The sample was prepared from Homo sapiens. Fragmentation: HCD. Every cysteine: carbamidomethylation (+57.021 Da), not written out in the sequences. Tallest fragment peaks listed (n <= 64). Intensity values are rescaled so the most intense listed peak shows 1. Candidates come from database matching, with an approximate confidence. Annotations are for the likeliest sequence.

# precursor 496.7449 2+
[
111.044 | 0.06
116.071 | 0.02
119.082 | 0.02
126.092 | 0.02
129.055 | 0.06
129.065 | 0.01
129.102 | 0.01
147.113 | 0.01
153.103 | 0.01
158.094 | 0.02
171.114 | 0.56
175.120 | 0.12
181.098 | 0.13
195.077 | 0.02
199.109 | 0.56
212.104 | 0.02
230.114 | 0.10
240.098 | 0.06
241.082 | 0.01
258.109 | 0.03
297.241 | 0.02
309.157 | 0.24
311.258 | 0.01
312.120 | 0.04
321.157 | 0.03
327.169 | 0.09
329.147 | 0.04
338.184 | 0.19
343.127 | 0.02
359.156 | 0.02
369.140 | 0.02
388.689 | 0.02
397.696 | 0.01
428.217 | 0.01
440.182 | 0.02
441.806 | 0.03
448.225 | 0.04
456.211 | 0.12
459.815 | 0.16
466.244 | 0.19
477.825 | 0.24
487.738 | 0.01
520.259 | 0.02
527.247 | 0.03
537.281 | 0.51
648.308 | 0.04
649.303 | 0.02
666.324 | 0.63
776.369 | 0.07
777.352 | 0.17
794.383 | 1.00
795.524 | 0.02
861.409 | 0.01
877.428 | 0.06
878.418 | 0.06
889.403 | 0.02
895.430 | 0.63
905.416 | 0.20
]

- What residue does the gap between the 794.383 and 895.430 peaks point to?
  Taking the difference yields 101.047, in agreement with threonine (T), residue mass 101.048.

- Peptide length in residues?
  Its length is 8 residues.

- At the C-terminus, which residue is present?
  The residue is arginine (R).

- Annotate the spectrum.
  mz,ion
158.094,y1-NH3+
171.114,a2+
175.120,y1+
181.098,b2-H2O+
199.109,b2+
212.104,internal TQ-H2O
230.114,internal TQ
240.098,internal QE-H2O
258.109,internal QE
309.157,b3-H2O+
321.157,y2-NH3+
327.169,b3+
329.147,internal QEA
338.184,y2+
359.156,internal TQE
388.689,y6-H2O++
397.696,y6++
428.217,a4+
456.211,b4+
466.244,y3+
487.738,p-H2O++
520.259,y4-NH3+
527.247,b5+
537.281,y4+
648.308,y5-H2O+
649.303,y5-NH3+
666.324,y5+
776.369,y6-H2O+
777.352,y6-NH3+
794.383,y6+
877.428,y7-H2O+
895.430,y7+

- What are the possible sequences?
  {"PTQEAQYR": "99%"}

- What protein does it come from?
  Mediator of RNA polymerase II transcription subunit 13 (MED13, Q9UHV7), residues 1114 to 1121.

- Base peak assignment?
  m/z 794.383 represents y6+, namely the last 6 residues (QEAQYR), charge 1+.

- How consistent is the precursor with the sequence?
  We calculate m/z 496.7434, so the error is +3.0 ppm.